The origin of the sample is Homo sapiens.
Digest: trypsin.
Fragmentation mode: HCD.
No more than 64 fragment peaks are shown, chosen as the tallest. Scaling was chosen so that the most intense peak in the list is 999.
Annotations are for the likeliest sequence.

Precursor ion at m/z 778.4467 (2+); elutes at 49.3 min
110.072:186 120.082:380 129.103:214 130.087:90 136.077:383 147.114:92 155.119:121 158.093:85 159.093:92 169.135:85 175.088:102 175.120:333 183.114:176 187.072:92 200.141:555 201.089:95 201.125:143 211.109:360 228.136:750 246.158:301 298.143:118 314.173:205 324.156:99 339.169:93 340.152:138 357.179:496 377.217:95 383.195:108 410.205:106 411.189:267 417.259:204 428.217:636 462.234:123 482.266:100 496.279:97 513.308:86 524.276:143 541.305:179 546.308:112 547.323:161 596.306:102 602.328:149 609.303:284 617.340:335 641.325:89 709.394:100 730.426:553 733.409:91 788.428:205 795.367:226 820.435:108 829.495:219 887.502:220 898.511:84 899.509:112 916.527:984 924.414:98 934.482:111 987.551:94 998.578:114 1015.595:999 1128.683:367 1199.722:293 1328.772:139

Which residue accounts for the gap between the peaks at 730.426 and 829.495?
Observed difference: 99.069. Matching residue: valine (V). Residue mass: 99.068.

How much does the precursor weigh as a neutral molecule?
It is 1554.879 Da, since (m/z − 1.00728) × 2 gives that value.

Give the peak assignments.
147.11 [y1]; 417.26 [y3]; 546.31 [y4]; 617.34 [y5]; 730.43 [y6]; 829.50 [y7]; 916.53 [y8]; 1015.60 [y9]; 1128.68 [y10]; 1199.72 [y11]; 1328.77 [y12]; 228.14 [b2]; 357.18 [b3]; 428.22 [b4]; 541.31 [b5]; 129.10 [y1-H2O]; 130.09 [y1-NH3]; 898.51 [y8-H2O]; 899.51 [y8-NH3]; 998.58 [y9-NH3]; 211.11 [b2-NH3]; 339.17 [b3-H2O]; 340.15 [b3-NH3]; 410.21 [b4-H2O]; 411.19 [b4-NH3]; 524.28 [b5-NH3]; 709.39 [b7-H2O]; 200.14 [a2]; 513.31 [a5]; 201.09 [int EA]; 314.17 [int LEA]

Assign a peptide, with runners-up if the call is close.
NLEAIVSVIAERNK - 99%

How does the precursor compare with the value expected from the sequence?
Against the calculated m/z of 778.4438, the error is +3.8 ppm.

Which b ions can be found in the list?
b2, b3, b4 and b5.

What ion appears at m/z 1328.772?
The ion observed at m/z 1328.772 is y12. It represents the last 12 residues (EAIVSVIAERNK), charge 1+.